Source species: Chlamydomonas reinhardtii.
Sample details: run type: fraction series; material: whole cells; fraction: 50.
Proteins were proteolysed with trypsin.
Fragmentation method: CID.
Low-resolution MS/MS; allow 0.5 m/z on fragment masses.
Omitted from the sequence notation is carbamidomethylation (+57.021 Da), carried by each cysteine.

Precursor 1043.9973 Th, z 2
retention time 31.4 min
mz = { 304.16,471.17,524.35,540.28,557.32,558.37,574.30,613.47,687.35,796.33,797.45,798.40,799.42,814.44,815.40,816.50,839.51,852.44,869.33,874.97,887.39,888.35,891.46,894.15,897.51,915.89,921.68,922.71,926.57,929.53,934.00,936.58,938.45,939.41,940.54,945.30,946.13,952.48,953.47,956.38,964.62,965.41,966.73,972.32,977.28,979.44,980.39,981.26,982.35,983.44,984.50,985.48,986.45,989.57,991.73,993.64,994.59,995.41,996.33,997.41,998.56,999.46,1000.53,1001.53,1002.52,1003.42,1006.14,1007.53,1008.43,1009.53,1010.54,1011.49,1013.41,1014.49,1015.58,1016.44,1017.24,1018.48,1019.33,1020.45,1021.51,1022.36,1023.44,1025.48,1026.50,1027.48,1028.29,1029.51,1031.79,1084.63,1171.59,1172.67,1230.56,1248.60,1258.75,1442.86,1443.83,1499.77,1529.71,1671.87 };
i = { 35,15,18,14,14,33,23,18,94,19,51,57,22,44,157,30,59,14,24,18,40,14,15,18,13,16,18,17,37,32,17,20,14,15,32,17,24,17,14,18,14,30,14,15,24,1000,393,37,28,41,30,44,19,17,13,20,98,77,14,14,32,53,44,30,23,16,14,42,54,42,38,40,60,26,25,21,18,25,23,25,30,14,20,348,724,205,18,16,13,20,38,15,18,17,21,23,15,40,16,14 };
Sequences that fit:
#1 SAAADGDGPSSSASSPAISGGPIK [strong]
Modifications: none | Chemical formula: C85H139N25O36 | Monoisotopic mass: 2085.9815 Da | Precursor error: -0.7 ppm | Cleavages seen: 9 of 23 | Protein: Uncharacterized protein (CHLRE_09g389986v5, A0A2K3DE30) | Neutral mass: 2085.980 Da | Order not fixed by the main ion series: S1-A3, A4-D7, P9-S10, S12-A13, P16-I18, S19-K24
What each peak is: y_11 = 1013.41 | y_9 = 839.51 | b_12-H2O = 985.48 | y_17 = 1499.77 | y_13 = 1171.59 | y_10 = 926.57 | y_6 = 558.37 | y_21^2 = 929.53 | y_11 isotope = 1014.49 | y_16 = 1442.86 | y_14 = 1258.75 | b_12-H2O isotope = 986.45 | y_16 isotope = 1443.83 | y_13 isotope = 1172.67